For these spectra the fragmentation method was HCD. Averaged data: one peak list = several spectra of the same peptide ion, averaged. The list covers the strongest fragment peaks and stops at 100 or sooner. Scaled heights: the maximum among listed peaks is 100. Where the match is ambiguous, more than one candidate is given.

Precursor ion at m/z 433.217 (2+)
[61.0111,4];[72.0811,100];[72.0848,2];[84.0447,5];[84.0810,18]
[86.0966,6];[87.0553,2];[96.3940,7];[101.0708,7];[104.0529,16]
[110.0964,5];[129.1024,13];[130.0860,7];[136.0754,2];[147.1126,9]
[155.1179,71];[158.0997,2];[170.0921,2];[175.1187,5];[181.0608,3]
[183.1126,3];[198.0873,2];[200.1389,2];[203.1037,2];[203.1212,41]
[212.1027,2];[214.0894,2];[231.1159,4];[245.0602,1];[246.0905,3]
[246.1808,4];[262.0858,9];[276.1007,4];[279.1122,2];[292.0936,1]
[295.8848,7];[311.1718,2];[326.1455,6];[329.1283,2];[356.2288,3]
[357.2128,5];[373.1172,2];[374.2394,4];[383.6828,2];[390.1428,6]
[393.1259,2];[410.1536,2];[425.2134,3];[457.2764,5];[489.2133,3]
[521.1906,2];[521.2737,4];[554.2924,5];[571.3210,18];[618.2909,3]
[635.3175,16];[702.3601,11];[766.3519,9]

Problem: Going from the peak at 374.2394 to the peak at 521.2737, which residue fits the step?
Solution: Measured gap 147.0343 versus residue mass 147.0354: a match to methionine (M) with oxidation.

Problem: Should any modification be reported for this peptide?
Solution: Yes. On the peptide: oxidation on M4.

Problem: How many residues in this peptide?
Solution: Number of residues: 7.

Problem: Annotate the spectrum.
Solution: y(1) +K (147.1126) | y(2) +V (246.1808) | y(3) +Q (374.2394) | y(4) +M[Oxidation] (521.2737) | y(5) +N (635.3175) | y(6) +M (766.3519) | y(6)^2+ (383.6828) | b(2) +VM (231.1159) | y(1)-18 (129.1024) | y(1)-17 (130.0860) | y(3)-18 (356.2288) | y(3)-17 (357.2128) | y(4)-64 (457.2764) | y(5)-64 (571.3210) | y(5)-17 (618.2909) | y(6)-64 (702.3601) | a(2) (203.1212) | internal MN (246.0905) | internal NM[Oxidation] (262.0858) | internal M[Oxidation]Q (276.1007) | internal NM[Oxidation]Q (390.1428) | internal MNM[Oxidation] (393.1259) | internal NM[Oxidation]QV (489.2133) | internal MNM[Oxidation]Q (521.1906) | imm. V (72.0811) | imm. Q-17 (84.0447) | imm. K-17 (84.0810) | imm. N (87.0553) | imm. Q (101.0708) | imm. M (104.0529)

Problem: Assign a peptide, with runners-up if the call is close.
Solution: VMNM[Oxidation]QVK
Match probability: 99%
Other candidates: none